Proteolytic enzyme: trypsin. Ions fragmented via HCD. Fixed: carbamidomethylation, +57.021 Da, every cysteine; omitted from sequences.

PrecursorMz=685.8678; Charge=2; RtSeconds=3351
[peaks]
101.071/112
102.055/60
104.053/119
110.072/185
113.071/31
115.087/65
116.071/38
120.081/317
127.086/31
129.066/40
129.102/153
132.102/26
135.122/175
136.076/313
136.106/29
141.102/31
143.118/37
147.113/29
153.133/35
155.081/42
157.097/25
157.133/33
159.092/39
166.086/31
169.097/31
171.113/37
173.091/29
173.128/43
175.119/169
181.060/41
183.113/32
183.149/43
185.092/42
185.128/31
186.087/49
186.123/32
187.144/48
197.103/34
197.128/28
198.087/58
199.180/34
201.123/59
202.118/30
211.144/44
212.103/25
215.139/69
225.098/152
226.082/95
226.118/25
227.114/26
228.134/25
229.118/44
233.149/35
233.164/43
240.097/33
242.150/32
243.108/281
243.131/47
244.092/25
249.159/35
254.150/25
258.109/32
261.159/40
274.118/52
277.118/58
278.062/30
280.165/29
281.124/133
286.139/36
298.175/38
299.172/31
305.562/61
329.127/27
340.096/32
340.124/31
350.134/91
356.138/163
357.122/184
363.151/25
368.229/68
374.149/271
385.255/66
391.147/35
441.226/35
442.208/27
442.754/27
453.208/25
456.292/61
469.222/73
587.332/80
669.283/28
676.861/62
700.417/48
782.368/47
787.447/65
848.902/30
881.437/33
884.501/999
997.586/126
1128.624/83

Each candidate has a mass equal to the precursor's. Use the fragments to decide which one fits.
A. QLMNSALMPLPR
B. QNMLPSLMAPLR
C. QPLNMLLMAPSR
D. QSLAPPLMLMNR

Option B. Matches among the b and y ions: 5 for A, 12 for B, 3 for C and 1 for D.

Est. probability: 0.99
What each peak is:
- a1, 101.071
- imm M, 104.053
- internal-AP-28, 141.102
- internal-PS-28, 157.097
- internal-AP, 169.097
- internal-SL-28, 173.128
- y1, 175.119
- internal-SL-18, 183.113
- internal-LP-28, 183.149
- internal-PS, 185.092
- internal-SL, 201.123
- internal-LP, 211.144
- b2-18, 225.098
- b2-17, 226.082
- b2, 243.108
- internal-LPS-18, 280.165
- internal-LPS, 298.175
- b3-18, 356.138
- b3-17, 357.122
- y3-17, 368.229
- b3, 374.149
- y3, 385.255
- y8^2, 442.754
- y4, 456.292
- b4-18, 469.222
- y5, 587.332
- parent-18^2, 676.861
- y6, 700.417
- y7, 787.447
- y8, 884.501
- y9, 997.586
- y10, 1128.624